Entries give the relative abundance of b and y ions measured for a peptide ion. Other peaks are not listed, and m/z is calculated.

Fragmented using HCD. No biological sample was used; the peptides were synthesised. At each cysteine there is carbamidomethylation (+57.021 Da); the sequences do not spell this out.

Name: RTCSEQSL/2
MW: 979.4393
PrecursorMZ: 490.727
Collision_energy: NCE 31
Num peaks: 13
132.102 46 y1
219.134 68 y2
253.113 1 b4++
258.156 5 b2
317.634 6 b5++
347.193 2 y3
381.664 2 b6++
418.187 24 b3
425.180 10 b7++
505.219 28 b4
634.261 100 b5
762.320 97 b6
849.352 42 b7

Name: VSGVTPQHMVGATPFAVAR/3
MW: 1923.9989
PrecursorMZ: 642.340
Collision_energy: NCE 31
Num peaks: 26
175.119 53 y1
187.108 47 b2
244.129 35 b3
246.156 13 y2
330.695 31 y6++
343.198 15 b4
345.224 10 y3
416.262 15 y4
563.330 19 y5
628.832 43 y12++
633.319 42 b13++
660.383 95 y6
741.388 94 y14++
791.912 55 y15++
806.416 10 b8
840.432 10 b17++
841.446 46 y16++
869.956 80 y17++
889.489 100 y9
913.473 98 y18++
937.456 19 b9
988.557 62 y10
1119.598 42 y11
1164.583 12 b12
1256.657 21 y12
1481.768 19 y14

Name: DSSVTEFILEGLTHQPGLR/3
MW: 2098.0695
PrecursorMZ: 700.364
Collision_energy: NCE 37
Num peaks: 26
175.119 15 y1
203.066 20 b2
290.098 20 b3
345.224 4 y3
354.201 5 y6++
389.167 3 b4
404.725 4 y7++
442.277 100 y4
461.267 4 y8++
489.778 18 y9++
490.214 4 b5
554.299 17 y10++
570.336 32 y5
610.841 35 y11++
667.383 11 y12++
707.395 43 y6
740.917 16 y13++
805.438 4 y14++
808.442 57 y7
855.962 12 y15++
921.526 18 y8
978.548 88 y9
1107.591 78 y10
1220.675 77 y11
1333.759 16 y12
1480.827 8 y13

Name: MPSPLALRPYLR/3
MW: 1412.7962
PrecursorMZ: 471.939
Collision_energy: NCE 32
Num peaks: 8
175.119 13 y1
316.133 4 b3
444.774 7 y7++
501.316 10 y8++
548.319 4 y4
549.843 55 y9++
593.359 52 y10++
641.885 100 y11++

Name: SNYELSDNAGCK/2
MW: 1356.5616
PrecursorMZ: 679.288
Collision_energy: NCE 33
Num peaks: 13
147.113 19 y1
202.082 100 b2
307.143 16 y2
364.165 30 y3
365.146 27 b3
435.202 20 y4
494.188 13 b4
549.245 29 y5
664.272 22 y6
751.304 87 y7
864.388 79 y8
993.431 37 y9
1156.494 20 y10

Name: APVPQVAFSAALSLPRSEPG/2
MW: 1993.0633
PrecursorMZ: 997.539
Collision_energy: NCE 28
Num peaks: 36
169.097 35 b2
173.092 11 y2
268.166 18 b3
365.218 3 b4
493.277 8 b5
545.268 1 y5
592.345 19 b6
642.321 45 y6
663.382 10 b7
755.405 15 y7
810.451 5 b8
815.433 1 y16++
842.437 32 y8
846.975 2 b17++
863.960 100 y17++
897.483 4 b9
911.497 13 b18++
913.494 6 y18++
955.521 21 y9
960.023 1 b19++
962.020 2 y19++
968.520 4 b10
1026.558 24 y10
1039.557 3 b11
1097.595 20 y11
1152.641 3 b12
1184.627 36 y12
1239.673 1 b13
1331.695 34 y13
1352.757 2 b14
1402.733 45 y14
1501.801 21 y15
1629.859 5 y16
1726.912 31 y17
1821.986 1 b18
1825.981 4 y18

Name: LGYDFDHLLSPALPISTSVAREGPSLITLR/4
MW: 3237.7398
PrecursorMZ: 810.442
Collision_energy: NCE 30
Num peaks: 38
171.113 1 b2
175.119 4 y1
389.251 1 y3
449.203 1 b4
502.335 1 y4
571.338 1 y10++
581.282 1 b10++
599.679 10 y17+++
606.857 2 y11++
629.809 3 b11++
637.374 1 y18+++
656.391 3 y12++
665.327 6 b12++
693.404 1 y20+++
699.907 8 y13++
721.869 1 b13++
750.431 9 y14++
770.396 1 b14++
793.947 47 y15++
799.504 1 y7
848.357 4 b7
850.489 15 y16++
856.525 2 y8
899.015 100 y17++
955.557 4 y18++
961.441 8 b8
985.568 1 y9
991.076 3 y19++
1023.552 1 y28+++
1039.602 6 y20++
1042.559 2 y29+++
1074.526 7 b9
1083.118 2 y21++
1139.660 2 y22++
1161.557 9 b10
1196.202 1 y23++
1329.647 11 b12
1442.731 6 b13

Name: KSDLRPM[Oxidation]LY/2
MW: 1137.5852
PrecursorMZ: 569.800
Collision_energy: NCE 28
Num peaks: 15
182.081 14 y1
216.134 8 b2
295.165 6 y2
331.161 14 b3
422.721 7 b7++
444.245 2 b4
479.263 28 b8++
539.253 13 y4
600.346 13 b5
695.354 9 y5
808.439 39 y6
844.435 4 b7
923.466 35 y7
957.519 3 b8
1010.498 100 y8

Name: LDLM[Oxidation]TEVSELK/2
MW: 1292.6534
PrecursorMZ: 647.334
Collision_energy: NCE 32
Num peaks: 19
147.113 19 y1
229.118 41 b2
260.197 27 y2
342.202 25 b3
389.239 6 y3
476.271 33 y4
476.736 7 y8++
489.238 8 b4
533.278 13 y9++
575.340 26 y5
590.285 3 b5
704.383 26 y6
719.328 2 b6
805.430 100 y7
818.396 1 b7
952.466 43 y8
1034.471 1 b9
1065.550 14 y9
1180.577 16 y10

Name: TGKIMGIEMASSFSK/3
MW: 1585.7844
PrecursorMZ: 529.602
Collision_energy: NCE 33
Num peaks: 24
147.113 13 y1
159.076 5 b2
234.145 29 y2
287.171 8 b3
294.662 2 b6++
313.661 2 y6++
351.204 2 b7++
379.181 3 y7++
381.213 19 y3
400.255 11 b4
415.726 7 b8++
468.245 26 y4
531.296 10 b5
555.277 77 y5
588.317 72 b6
626.314 100 y6
701.401 42 b7
743.376 2 y14++
757.355 67 y7
830.444 36 b8
886.398 29 y8
961.485 4 b9
1056.503 2 y10
1187.543 1 y11